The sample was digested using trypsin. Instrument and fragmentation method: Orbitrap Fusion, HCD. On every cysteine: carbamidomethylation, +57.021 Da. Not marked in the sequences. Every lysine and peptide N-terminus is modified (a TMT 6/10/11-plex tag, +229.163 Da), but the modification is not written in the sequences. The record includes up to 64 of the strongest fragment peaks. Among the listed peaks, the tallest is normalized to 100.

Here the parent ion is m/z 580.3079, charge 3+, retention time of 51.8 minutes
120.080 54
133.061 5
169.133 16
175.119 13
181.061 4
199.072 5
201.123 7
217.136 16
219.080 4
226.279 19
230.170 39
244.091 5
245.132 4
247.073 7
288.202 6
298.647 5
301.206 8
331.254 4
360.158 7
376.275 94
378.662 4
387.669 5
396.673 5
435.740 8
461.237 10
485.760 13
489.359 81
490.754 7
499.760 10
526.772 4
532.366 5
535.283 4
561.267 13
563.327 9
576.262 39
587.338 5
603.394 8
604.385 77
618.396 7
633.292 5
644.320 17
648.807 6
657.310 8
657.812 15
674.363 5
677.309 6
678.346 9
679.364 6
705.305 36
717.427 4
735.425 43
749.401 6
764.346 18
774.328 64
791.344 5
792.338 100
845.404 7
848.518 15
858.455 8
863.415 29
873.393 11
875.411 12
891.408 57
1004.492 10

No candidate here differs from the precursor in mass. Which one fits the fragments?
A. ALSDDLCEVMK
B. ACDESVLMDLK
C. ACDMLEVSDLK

Best fit: B
Matched b and y ions stand at 4 for A, 11 for B and 6 for C.

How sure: 99%
Ions assigned: int LM-CO (217.136); int MD-CO (219.080); cleaved tag (230.170); int LM (245.132); int MD (247.073); b1 (301.206); int LMD (360.158); y1 (376.275); b2 (461.237); y2 (489.359); b3 (576.262); y3 (604.385); a4 (677.309); b4 (705.305); y4 (735.425); a5 (764.346); b5-H2O (774.328); b5 (792.338); a6 (863.415); b6-H2O (873.393); b6 (891.408); b7 (1004.492)